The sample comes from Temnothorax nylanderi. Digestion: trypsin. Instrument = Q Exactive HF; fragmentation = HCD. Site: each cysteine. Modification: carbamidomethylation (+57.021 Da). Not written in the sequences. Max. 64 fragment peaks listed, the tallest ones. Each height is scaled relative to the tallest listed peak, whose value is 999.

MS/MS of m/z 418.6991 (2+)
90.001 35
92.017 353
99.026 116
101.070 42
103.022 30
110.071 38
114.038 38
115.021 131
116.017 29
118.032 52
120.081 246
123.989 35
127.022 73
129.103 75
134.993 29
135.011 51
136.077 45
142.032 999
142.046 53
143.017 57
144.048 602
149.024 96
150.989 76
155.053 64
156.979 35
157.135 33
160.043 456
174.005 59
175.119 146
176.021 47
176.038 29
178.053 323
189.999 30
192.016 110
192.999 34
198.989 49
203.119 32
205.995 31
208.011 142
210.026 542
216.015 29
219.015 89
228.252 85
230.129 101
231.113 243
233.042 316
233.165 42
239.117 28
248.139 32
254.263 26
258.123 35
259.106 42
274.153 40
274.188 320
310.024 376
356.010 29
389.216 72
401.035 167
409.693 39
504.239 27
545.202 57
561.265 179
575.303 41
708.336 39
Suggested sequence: QFGDDVR, probability 99%
PTMs: none
Chemical formula: C35H53N11O13
Precursor error: +1.5 ppm
Intensity explained: 16%
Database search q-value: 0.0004
Precursor neutral mass: 835.384 Da
Fragment ions: 101.070 a1 | 120.081 immonium F | 175.119 y1 | 248.139 a2 | 258.123 b2-H2O | 259.106 b2-NH3 | 274.188 y2 | 389.216 y3 | 409.693 parent-H2O 2+ | 504.239 y4 | 545.202 b5-H2O | 561.265 y5 | 708.336 y6